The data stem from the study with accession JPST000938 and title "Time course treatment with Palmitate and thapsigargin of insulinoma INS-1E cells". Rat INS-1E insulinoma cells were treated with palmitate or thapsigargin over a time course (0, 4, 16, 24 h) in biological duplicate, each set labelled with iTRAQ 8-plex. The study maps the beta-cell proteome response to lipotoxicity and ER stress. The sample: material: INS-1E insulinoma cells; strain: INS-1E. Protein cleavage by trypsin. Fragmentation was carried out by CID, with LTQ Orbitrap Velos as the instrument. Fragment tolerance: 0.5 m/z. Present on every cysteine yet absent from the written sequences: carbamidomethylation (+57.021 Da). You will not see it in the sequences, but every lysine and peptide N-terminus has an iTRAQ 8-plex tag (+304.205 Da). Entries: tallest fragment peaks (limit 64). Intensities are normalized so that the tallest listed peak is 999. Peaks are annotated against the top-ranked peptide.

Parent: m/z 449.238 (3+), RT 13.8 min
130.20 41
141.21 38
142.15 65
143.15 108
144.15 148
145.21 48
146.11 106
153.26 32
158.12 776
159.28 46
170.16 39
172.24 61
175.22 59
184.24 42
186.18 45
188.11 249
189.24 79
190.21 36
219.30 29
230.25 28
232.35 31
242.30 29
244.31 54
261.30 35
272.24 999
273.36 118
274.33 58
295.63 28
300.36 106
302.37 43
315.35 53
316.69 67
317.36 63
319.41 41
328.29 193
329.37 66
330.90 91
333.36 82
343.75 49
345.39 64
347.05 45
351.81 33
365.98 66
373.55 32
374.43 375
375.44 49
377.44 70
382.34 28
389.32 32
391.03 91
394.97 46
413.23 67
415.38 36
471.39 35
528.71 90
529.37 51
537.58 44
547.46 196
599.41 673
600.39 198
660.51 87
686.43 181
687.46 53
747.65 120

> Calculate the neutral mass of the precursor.
1344.692 Da, which is the difference m/z − 1.00728 multiplied by 3.

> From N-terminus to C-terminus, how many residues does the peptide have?
Number of residues: 9.

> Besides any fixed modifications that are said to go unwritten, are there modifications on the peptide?
No, none.

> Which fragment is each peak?
  175.22 y1 +R
  272.24 y2 +P
  599.41 y5 +PDD
  300.36 y5^2+
  686.43 y6 +S
  343.75 y6^2+
  547.46 b2 +QN
  660.51 b3 +L
  330.90 b3^2+
  747.65 b4 +S
  374.43 b4^2+
  600.39 y5 M+1
  687.46 y6 M+1

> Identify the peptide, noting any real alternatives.
QNLSPDDPR (prob. 0.90)

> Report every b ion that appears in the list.
b2, b3 and b4.